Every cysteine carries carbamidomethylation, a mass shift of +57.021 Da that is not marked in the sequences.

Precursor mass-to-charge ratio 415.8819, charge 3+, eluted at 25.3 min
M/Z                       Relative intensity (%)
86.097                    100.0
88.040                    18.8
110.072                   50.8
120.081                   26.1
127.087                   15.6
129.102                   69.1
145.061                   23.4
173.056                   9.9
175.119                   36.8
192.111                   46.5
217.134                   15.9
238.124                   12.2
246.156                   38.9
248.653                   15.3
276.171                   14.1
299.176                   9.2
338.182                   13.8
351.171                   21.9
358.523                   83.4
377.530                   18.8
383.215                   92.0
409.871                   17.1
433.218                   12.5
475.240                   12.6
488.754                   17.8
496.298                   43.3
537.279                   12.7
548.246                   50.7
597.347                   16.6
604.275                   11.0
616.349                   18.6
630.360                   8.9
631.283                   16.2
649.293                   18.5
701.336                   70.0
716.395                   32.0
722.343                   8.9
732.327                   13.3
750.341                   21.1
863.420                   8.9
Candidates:
1. REFDTTLHAR (confident, 99%)
Mods: none; Chemical formula: C53H84N18O17; Calculated mass: 1244.6262 Da; Explained intensity: 56%; Cleavages seen: 7 of 9; Neutral mass: 1244.624 Da
Fragment matches: imm(L/I) = 86.097 | imm(D) = 88.040 | imm(H) = 110.072 | imm(F) = 120.081 | y1 = 175.119 | y3^2 = 192.111 | y2 = 246.156 | y4^2 = 248.653 | y5^2 = 299.176 | y3 = 383.215 | b3 = 433.218 | y4 = 496.298 | b4 = 548.246 | y5 = 597.347 | b5-18 = 631.283 | b5 = 649.293 | a6 = 722.343 | b6-18 = 732.327 | b6 = 750.341 | b7 = 863.420

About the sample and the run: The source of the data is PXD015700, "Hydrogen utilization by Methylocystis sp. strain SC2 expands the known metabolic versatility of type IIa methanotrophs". Sample origin: Methylocystis hydrogenophila. Sample details: strain: SC2; material: cells. Digestion protease: trypsin. What were the spectra measured on? Q Exactive.